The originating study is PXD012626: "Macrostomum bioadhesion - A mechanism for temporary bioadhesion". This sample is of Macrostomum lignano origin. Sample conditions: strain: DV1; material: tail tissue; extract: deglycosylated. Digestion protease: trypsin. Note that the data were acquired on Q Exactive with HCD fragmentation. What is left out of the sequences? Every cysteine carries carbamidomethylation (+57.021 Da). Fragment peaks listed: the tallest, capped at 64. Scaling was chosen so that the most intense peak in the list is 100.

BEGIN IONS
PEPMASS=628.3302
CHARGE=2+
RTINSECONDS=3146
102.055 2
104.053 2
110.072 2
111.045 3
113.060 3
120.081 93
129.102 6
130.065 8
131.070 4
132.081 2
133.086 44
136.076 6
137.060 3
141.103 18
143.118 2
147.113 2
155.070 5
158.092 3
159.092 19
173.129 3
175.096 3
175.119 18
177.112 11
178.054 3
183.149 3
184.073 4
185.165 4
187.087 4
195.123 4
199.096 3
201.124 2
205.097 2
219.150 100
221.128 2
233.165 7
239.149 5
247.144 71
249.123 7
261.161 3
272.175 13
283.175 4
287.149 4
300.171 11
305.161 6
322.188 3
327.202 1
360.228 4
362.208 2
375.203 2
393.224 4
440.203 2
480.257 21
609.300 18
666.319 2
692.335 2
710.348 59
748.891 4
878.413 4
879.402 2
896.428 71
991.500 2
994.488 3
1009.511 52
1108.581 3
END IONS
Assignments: y1 = 175.119 | y2 = 322.188 | y3 = 393.224 | y4 = 480.257 | y5 = 609.300 | y6 = 710.348 | y7 = 896.428 | y8 = 1009.511 | y9 = 1108.581 | b2 = 247.144 | b3 = 360.228 | y1-NH3 = 158.092 | y2-NH3 = 305.161 | y6-H2O = 692.335 | y7-H2O = 878.413 | y7-NH3 = 879.402 | y7-NH3++ = 440.203 | y8-H2O = 991.500 | a2 = 219.150 | IW-CO internal = 272.175 | IW internal = 300.171 | imm. E = 102.055 | imm. F = 120.081 | imm. W = 159.092
Top hit: FVIWTESAFR 0.99
Mods: none; Calculated mass: 1254.6397 Da; Mass error: +4.9 ppm; Residues whose order the peaks leave open: none